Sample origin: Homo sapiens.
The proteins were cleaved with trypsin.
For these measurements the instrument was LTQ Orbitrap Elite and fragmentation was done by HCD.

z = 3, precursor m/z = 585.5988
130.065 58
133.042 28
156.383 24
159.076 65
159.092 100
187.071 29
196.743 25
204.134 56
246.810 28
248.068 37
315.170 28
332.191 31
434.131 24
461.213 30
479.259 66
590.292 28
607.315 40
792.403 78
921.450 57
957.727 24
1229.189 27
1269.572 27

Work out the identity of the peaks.
m/z 204.13: y2+ +GK
m/z 332.19: y3+ +Q
m/z 479.26: y4+ +F
m/z 607.32: y5+ +Q
m/z 792.40: y7+ +GQ
m/z 921.45: y8+ +E
m/z 187.07: b2+ +DA
m/z 434.13: b4+ +SC[Carbamidomethyl]
m/z 315.17: y3-NH3+
m/z 590.29: y5-NH3+
m/z 159.08: a2+
m/z 248.07: internal SC[Carbamidomethyl]
m/z 461.21: internal GQQF
m/z 133.04: immonium C(cam)
m/z 159.09: immonium W

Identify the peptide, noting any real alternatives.
DASC[Carbamidomethyl]LTWEGQQFQGK (confidence 0.99)